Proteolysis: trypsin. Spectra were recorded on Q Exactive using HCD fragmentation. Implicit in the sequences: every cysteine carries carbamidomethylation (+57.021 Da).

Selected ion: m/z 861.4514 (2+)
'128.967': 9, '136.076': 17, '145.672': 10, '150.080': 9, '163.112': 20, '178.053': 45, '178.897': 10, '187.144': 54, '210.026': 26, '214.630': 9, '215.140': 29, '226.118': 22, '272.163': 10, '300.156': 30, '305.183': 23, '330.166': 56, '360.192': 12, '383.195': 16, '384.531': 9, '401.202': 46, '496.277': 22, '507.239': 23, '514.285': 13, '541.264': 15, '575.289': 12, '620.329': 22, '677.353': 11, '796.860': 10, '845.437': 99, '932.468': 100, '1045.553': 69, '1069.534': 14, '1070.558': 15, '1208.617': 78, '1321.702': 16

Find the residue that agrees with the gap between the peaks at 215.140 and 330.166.
A residue mass of 115.027, that of aspartate (D), matches the observed gap of 115.026.

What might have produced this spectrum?
TLDALYLSPQLSDGTK (99%)

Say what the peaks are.
305.18 y3
507.24 y5
620.33 y6
845.44 y8
932.47 y9
1045.55 y10
1208.62 y11
1321.70 y12
215.14 b2
330.17 b3
401.20 b4
514.29 b5
677.35 b6
383.20 b4-H2O
496.28 b5-H2O
187.14 a2
226.12 PQ internal
300.16 LDA internal
541.26 PQLSD internal
136.08 immonium Y